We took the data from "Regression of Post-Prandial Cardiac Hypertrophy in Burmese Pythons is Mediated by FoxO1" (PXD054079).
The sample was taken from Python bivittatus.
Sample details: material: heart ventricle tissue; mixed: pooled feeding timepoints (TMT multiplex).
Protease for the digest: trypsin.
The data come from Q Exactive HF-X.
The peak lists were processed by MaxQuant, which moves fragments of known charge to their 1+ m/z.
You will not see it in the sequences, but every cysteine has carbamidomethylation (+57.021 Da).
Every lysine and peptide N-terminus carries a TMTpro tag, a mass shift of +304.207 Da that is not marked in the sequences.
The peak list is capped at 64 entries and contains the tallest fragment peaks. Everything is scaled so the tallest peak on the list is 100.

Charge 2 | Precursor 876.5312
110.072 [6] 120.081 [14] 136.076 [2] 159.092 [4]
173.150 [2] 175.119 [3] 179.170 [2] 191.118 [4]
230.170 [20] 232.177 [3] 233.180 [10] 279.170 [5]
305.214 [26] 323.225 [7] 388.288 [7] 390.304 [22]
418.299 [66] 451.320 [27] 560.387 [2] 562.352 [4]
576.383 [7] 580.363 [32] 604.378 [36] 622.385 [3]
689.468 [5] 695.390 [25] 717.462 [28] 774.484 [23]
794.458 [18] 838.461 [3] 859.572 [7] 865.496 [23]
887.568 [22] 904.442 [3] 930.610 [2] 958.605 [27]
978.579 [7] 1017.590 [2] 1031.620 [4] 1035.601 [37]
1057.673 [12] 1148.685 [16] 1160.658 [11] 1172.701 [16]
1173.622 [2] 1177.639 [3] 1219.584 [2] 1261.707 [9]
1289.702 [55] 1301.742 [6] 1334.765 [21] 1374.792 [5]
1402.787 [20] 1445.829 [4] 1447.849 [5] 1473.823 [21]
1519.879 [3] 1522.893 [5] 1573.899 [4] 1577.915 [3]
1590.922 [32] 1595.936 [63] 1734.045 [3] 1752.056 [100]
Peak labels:
* 451.320 = y1
* 580.363 = y2
* 695.390 = y3
* 794.458 = y4
* 865.496 = y5
* 978.579 = y6
* 1035.601 = y7
* 1148.685 = y8
* 1334.765 = y9
* 418.299 = b1
* 604.378 = b2
* 717.462 = b3
* 774.484 = b4
* 887.568 = b5
* 958.605 = b6
* 1057.673 = b7
* 1172.701 = b8
* 1301.742 = b9
* 562.352 = y2-H2O
* 1017.590 = y7-H2O
* 390.304 = a1
* 576.383 = a2
* 689.468 = a3
* 859.572 = a5
* 930.610 = a6
* 1752.056 = parent
* 159.092 = W immonium
* 305.214 = tag ion
First choice: LWLGLAVDEK [confident, 99%]
Chemical formula: C70[13C]14H136N14[15N]4O21 | Theoretical neutral mass: 1751.0479 Da | Precursor mass error: -0.0 ppm | Neutral mass: 1751.048 Da | Order taken from the database: none